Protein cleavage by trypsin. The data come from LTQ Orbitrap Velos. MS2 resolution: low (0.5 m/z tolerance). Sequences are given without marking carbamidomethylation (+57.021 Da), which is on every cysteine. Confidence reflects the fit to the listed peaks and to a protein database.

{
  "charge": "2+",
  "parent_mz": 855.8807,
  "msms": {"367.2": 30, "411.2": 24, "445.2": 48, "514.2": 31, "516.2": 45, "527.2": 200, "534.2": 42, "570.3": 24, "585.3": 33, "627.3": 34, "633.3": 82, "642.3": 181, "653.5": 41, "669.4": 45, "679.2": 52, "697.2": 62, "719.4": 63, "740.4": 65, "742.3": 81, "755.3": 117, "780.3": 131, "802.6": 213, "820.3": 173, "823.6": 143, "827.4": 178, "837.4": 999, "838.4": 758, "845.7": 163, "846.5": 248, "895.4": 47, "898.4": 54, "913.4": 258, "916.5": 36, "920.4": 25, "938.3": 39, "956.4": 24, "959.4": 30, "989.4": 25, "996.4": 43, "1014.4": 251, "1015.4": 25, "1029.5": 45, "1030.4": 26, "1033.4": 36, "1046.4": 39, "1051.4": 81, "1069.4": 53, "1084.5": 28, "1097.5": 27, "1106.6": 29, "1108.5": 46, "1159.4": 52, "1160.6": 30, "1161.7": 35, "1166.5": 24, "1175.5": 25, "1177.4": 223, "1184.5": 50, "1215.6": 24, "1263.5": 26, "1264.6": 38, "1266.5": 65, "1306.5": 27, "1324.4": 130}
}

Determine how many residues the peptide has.
It has 14 residues.

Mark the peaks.
367.2 is y2 +WR[Label:13C(6)], 527.2 is y3 +C, 642.3 is y4 +D, 755.3 is y5 +L, 913.4 is y7 +GT, 1014.4 is y8 +T, 1177.4 is y9 +Y, 1324.4 is y10 +M[Oxidation], 719.4 is y11 2+ +I, 827.4 is y13 2+ +TD, 534.2 is b5, 697.2 is b6 +Y, 956.4 is b9 +TGT, 1069.4 is b10 +L, 1184.5 is b11 +D, 895.4 is y7-H2O, 996.4 is y8-H2O, 1159.4 is y9-H2O, 1306.5 is y10-H2O, 516.2 is b5-H2O, 679.2 is b6-H2O, 780.3 is b7-H2O, 837.4 is b8-H2O, 938.3 is b9-H2O, 1051.4 is b10-H2O, 1166.5 is b11-H2O, 1015.4 is y8 13C, 1160.6 is y9-H2O 13C

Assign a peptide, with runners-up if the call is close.
GTDIM[Oxidation]YTGTLDCWR[Label:13C(6)]
Confidence: 0.99

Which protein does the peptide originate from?
ADP/ATP translocase 2 (SLC25A5, P05141), residues 246 to 259.

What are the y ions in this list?
y2, y3, y4, y5, y7, y8, y9, y10, y11 and y13.

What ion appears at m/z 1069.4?
The ion at m/z 1069.4 is b10, corresponding to the first 10 residues (GTDIMYTGTL), charge 1+.

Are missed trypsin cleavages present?
There are none.